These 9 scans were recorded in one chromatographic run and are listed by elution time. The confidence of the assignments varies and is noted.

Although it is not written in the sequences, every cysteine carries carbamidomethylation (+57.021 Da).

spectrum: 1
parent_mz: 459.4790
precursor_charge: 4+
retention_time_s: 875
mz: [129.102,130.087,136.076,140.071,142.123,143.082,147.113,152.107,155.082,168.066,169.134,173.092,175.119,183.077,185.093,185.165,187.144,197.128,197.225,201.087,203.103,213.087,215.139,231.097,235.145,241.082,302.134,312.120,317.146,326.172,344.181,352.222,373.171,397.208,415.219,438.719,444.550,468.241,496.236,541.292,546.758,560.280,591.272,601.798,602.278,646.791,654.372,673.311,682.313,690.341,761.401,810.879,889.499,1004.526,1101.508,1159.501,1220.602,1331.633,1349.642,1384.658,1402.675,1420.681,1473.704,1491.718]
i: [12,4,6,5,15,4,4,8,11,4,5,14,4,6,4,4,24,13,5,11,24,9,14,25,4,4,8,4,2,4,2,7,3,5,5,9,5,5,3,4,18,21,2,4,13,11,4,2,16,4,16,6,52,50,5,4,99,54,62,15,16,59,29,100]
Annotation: 147.113 y_1 +K; 352.222 y_5^2+; 889.499 y_7 +GE; 1004.526 y_8 +D; 560.280 y_9^2+ +D; 1220.602 y_10 +T; 1349.642 y_11 +E; 1420.681 y_12 +A; 1491.718 y_13 +A; 810.879 y_14^2+ +E; 215.139 b_2 +LT; 344.181 b_3 +E; 415.219 b_4 +A; 129.102 y_1-H2O; 130.087 y_1-NH3; 601.798 y_10-H2O^2+; 1331.633 y_11-H2O; 1402.675 y_12-H2O; 1473.704 y_13-H2O; 197.128 b_2-H2O; 326.172 b_3-H2O; 397.208 b_4-H2O; 468.241 b_5-H2O; 187.144 a_2; 143.082 int. AA; 173.092 int. EA-CO; 183.077 int. EA-H2O; 201.087 int. EA; 203.103 int. TE-CO; 213.087 int. TE-H2O; 231.097 int. TE; 302.134 int. TEA; 373.171 int. TEAA
Candidate sequences: {"LTEAAETDDGERRPFK": "high, 99%"}

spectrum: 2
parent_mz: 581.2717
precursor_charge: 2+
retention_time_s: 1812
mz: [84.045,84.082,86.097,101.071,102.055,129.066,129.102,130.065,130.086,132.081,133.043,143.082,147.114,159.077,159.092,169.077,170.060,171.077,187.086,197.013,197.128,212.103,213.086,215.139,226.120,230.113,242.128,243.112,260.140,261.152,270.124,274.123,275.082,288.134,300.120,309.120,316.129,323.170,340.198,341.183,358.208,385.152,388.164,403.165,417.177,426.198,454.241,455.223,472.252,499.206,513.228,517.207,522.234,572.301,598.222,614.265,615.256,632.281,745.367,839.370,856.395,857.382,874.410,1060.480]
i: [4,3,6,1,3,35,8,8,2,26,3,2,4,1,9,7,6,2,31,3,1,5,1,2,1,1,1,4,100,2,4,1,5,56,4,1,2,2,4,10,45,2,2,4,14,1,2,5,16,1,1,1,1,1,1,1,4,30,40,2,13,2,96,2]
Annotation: 147.114 y_1 +K; 261.152 y_2 +N; 358.208 y_3 +P; 472.252 y_4 +N; 632.281 y_5 +C; 745.367 y_6 +I; 874.410 y_7 +E; 1060.480 y_8 +W; 288.134 b_2 +TW; 417.177 b_3 +E; 129.102 y_1-H2O; 130.086 y_1-NH3; 340.198 y_3-H2O; 341.183 y_3-NH3; 454.241 y_4-H2O; 455.223 y_4-NH3; 615.256 y_5-NH3; 856.395 y_7-H2O; 857.382 y_7-NH3; 522.234 y_8-NH3^2+; 270.124 b_2-H2O; 260.140 a_2; 212.103 int. NP; 274.123 int. IC; 275.082 int. CN; 316.129 int. WE; 385.152 int. EIC-H2O; 388.164 int. ICN; 403.165 int. EIC; 517.207 int. EICN; 84.045 immonium E-H2O; 84.082 immonium K-NH3; 86.097 immonium L/I; 102.055 immonium E; 133.043 immonium C(cam); 159.092 immonium W
Candidate sequences: {"TWEICNPNK": "high, 99%"}

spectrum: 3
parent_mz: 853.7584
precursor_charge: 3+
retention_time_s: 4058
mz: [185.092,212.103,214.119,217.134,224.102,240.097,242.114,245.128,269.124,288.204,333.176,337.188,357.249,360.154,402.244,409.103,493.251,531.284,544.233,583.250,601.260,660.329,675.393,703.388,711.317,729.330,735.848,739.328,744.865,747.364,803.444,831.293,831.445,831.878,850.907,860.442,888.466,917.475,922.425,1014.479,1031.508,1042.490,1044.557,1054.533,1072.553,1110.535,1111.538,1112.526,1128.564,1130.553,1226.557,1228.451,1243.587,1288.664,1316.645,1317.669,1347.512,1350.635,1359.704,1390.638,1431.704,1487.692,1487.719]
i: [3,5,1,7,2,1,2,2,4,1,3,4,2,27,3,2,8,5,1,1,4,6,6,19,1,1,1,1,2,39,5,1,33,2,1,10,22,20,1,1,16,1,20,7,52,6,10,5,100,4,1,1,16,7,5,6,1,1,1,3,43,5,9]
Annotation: 288.204 y_2 +LR; 402.244 y_3 +N; 531.284 y_4 +E; 660.329 y_5 +E; 747.364 y_6 +S; 860.442 y_7 +L; 917.475 y_8 +G; 1031.508 y_9 +N; 1128.564 y_10 +P; 1243.587 y_11 +D; 1487.719 y_13 +PF; 240.097 b_2 +(pyro)-QQ; 493.251 b_4 +PR; 703.388 b_6 +PI; 831.445 b_7 +Q; 888.466 b_8 +G; 1072.553 b_10 +PS; 1431.704 b_13 +PFD; 1014.479 y_9-NH3; 1111.538 y_10-NH3; 1226.557 y_11-NH3; 735.848 y_13-NH3^2+; 1054.533 b_10-H2O; 212.103 a_2; 675.393 a_6; 1044.557 a_10; 185.092 int. PS; 217.134 int. PF-CO; 224.102 int. GPS-H2O; 242.114 int. GPS; 245.128 int. PF; 269.124 int. PNG; 360.154 int. PFD
Candidate sequences: {"(pyro)-QQPRPIQGPSPFDPNGLSEENLR": "high, 99%"}

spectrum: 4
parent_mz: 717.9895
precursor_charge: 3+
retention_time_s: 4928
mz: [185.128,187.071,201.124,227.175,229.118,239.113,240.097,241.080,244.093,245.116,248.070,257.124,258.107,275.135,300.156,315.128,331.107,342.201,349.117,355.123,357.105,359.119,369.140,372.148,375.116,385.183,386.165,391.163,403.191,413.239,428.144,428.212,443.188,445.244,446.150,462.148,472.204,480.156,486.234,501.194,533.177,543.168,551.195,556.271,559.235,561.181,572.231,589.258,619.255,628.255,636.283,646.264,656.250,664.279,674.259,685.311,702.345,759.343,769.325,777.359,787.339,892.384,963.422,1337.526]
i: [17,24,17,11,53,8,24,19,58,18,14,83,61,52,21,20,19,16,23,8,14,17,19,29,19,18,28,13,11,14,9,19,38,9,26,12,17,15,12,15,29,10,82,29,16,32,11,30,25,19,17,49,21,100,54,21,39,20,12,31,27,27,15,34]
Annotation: 275.135 y_2 +QQ; 403.191 y_3 +Q; 589.258 y_5 +AD; 702.345 y_6 +L; 248.070 b_2 +CS; 349.117 b_3 +T; 480.156 b_4 +M; 551.195 b_5 +A; 664.279 b_6 +I; 777.359 b_7 +L; 892.384 b_8 +D; 963.422 b_9 +A; 1337.526 b_13; 257.124 y_2-H2O; 258.107 y_2-NH3; 385.183 y_3-H2O; 386.165 y_3-NH3; 501.194 y_4-NH3; 572.231 y_5-NH3; 685.311 y_6-NH3; 331.107 b_3-H2O; 462.148 b_4-H2O; 533.177 b_5-H2O; 646.264 b_6-H2O; 759.343 b_7-H2O; 636.283 a_6; 185.128 int. AI; 187.071 int. DA; 201.124 int. LD-CO; 227.175 int. IL; 229.118 int. LD; 244.093 int. DQ; 300.156 int. LDA; 315.128 int. ADQ; 342.201 int. ILD; 359.119 int. DAGD; 372.148 int. DQQ; 375.116 int. GDSD; 391.163 int. STMA; 413.239 int. AILD; 428.212 int. LADQ; 443.188 int. ADQQ
Candidate sequences: {"CSTMAILDAGDSDILADQQQ": "high, 99%"}

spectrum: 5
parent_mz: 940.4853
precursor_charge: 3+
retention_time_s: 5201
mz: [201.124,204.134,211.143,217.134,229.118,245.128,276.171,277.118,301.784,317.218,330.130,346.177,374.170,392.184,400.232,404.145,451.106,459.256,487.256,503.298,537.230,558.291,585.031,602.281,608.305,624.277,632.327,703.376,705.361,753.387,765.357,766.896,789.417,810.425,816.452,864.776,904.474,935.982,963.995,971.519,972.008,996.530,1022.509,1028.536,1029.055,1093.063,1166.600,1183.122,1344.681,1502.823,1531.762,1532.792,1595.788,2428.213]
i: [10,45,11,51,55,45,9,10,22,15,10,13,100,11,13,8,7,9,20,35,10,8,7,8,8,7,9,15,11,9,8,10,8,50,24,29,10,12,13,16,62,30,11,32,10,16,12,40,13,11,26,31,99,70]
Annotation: 204.134 y_2 +GK; 317.218 y_3 +L; 503.298 y_4 +W; 703.376 y_6 +AE; 816.452 y_7 +L; 1595.788 y_14; 935.982 y_16^2+ +FK; 971.519 y_17^2+ +A; 2428.213 y_21; 229.118 b_2 +LD; 392.184 b_3 +Y; 765.357 b_6 +PFE; 608.305 y_11-H2O^2+; 1344.681 y_23-H2O^2+; 374.170 b_3-H2O; 201.124 a_2; 217.134 int. PF-CO; 245.128 int. PF; 276.171 int. FK; 277.118 int. FE; 487.256 int. PFEI; 537.230 int. YPFE; 558.291 int. PFEIA; 705.361 int. PFEIAF
Candidate sequences: {"LDYPFEIAFKPQHM(ox)GNVLAEWLGK": "fairly high, 90%"}

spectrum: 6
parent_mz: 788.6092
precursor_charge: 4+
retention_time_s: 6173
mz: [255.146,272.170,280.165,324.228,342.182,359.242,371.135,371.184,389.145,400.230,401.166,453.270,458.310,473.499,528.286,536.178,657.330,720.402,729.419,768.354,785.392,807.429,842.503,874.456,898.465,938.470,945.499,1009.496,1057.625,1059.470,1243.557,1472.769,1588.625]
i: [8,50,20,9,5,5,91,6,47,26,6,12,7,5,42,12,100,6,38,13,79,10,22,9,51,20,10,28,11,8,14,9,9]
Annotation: 272.170 y_2 +PR; 400.230 y_3 +Q; 528.286 y_4 +Q; 657.330 y_5 +E; 785.392 y_6 +Q; 898.465 y_7 +L; 389.145 b_3 +DSW; 536.178 b_4 +M(ox); 255.146 y_2-NH3; 768.354 y_6-NH3; 371.135 b_3-H2O; 324.228 int. PII; 453.270 int. PIIE
Candidate sequences: {"DSWM(ox)PIIEFLDDQHESYMLQEQQPR": "medium, 70%", "DSWMPIIEFLDDQHESYM(ox)LQEQQPR": "very low, 20%"}
Same sequence; the site is what is uncertain.
Probably co-isolated: LDGDIGCLVNGAGLAMATM(ox)DIIK [z=3] - 401.166 b_4; 807.429 y_7; 938.470 y_8; 1009.496 y_9

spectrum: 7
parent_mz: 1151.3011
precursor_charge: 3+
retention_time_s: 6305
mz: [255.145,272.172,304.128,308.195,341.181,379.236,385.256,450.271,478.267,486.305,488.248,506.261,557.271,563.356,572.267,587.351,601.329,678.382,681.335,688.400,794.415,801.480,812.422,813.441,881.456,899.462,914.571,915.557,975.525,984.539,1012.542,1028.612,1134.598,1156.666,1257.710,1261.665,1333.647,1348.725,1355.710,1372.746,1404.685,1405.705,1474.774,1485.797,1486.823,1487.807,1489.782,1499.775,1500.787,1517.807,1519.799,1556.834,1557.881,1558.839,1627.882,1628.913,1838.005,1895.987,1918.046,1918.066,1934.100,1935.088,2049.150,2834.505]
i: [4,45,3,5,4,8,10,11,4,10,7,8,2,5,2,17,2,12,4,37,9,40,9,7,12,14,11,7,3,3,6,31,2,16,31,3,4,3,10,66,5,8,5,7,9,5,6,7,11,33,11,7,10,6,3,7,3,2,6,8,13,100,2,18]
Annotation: 272.172 y_2 +PR; 385.256 y_3 +L; 486.305 y_4 +T; 587.351 y_5 +T; 688.400 y_6 +T; 801.480 y_7 +L; 914.571 y_8 +L; 1028.612 y_9 +N; 1156.666 y_10 +Q; 1257.710 y_11 +T; 1372.746 y_12 +D; 1627.882 y_15 +AAI; 1935.088 y_18 +PPL; 506.261 b_5; 1517.807 b_14; 255.145 y_2-NH3; 1355.710 y_12-NH3; 1918.066 y_18-NH3; 341.181 b_4-H2O; 488.248 b_5-H2O; 601.329 b_6-H2O; 1499.775 b_14-H2O; 1474.774 b_28-H2O^2+; 478.267 a_5; 308.195 int. LPP; 379.236 int. PPLA; 450.271 int. PPLAA; 563.356 int. PPLAAI; 1500.787 b_14-H2O iso1
Candidate sequences: {"LASSFLSPISYHTLPPLAAIDTQNLLTTTLPR": "high, 99%"}

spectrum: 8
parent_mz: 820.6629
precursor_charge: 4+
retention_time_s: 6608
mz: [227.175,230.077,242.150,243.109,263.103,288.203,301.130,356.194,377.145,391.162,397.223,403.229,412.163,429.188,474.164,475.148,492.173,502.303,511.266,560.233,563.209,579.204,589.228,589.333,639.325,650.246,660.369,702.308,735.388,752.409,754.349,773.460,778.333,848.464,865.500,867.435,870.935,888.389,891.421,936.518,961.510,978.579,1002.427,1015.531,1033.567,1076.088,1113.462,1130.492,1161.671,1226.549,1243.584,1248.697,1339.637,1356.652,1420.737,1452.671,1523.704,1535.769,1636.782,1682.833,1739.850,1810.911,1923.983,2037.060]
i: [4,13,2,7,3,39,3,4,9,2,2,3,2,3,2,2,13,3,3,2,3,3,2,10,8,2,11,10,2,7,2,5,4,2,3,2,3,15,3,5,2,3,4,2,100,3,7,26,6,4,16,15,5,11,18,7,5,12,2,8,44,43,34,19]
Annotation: 288.203 y_2 +LR; 403.229 y_3 +D; 502.303 y_4 +V; 589.333 y_5 +S; 660.369 y_6 +A; 773.460 y_7 +L; 936.518 y_8 +Y; 1033.567 y_9 +P; 1161.671 y_10 +K; 1248.697 y_11 +S; 1420.737 y_13 +GD; 1535.769 y_14 +D; 1682.833 y_15 +F; 1739.850 y_16 +G; 1810.911 y_17 +A; 1923.983 y_18 +I; 2037.060 y_19 +L; 230.077 b_2 +ND; 377.145 b_3 +F; 492.173 b_4 +D; 589.228 b_5 +P; 702.308 b_6 +L; 888.389 b_7 +W; 1002.427 b_8 +N; 1130.492 b_9 +Q; 1243.584 b_10 +L; 1356.652 b_11 +L; 474.164 b_4-H2O; 475.148 b_4-NH3; 1113.462 b_9-NH3; 1226.549 b_10-NH3; 1339.637 b_11-NH3; 227.175 int. LL; 242.150 int. QL; 243.109 int. NQ; 263.103 int. DF; 301.130 int. WN; 356.194 int. NQL; 391.162 int. AGFD; 397.223 int. PLW; 429.188 int. WNQ; 511.266 int. PLWN; 639.325 int. PLWNQ; 752.409 int. PLWNQL
Candidate sequences: {"NDFDPLWNQLLIAGFDGDSKPYLASVDLR": "high, 99%"}

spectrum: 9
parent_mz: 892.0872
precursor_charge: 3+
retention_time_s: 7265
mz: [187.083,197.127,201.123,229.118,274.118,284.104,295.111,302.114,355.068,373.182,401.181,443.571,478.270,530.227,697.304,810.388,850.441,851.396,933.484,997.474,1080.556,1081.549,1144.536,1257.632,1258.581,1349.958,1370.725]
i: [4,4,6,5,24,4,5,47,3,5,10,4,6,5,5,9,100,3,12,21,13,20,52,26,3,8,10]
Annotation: 478.270 y_4; 850.441 y_7 +PFQ; 997.474 y_8 +M(ox); 1144.536 y_9 +F; 1257.632 y_10 +L; 1370.725 y_11 +L; 302.114 b_2 +DW; 401.181 b_3 +V; 530.227 b_4 +E; 933.484 y_8-CH4SO; 1080.556 y_9-CH4SO; 284.104 b_2-H2O; 274.118 a_2; 373.182 a_3; 201.123 int. VE-CO; 229.118 int. VE; 295.111 int. FM(ox)
Candidate sequences: {"DWVESDTDDQLLLFM(ox)PFQSMLK": "fairly high, 90%"}

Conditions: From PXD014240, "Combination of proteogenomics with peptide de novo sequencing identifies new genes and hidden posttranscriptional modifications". The analysed material came from Sordaria macrospora. Sample conditions: strain: R19027 (wild type); genotype: wild type; genome: PRJNA391581; material: mycelium; time: 7 days; medium: BMM liquid medium; method: trypsin digestion, pH 8. The digestion used trypsin.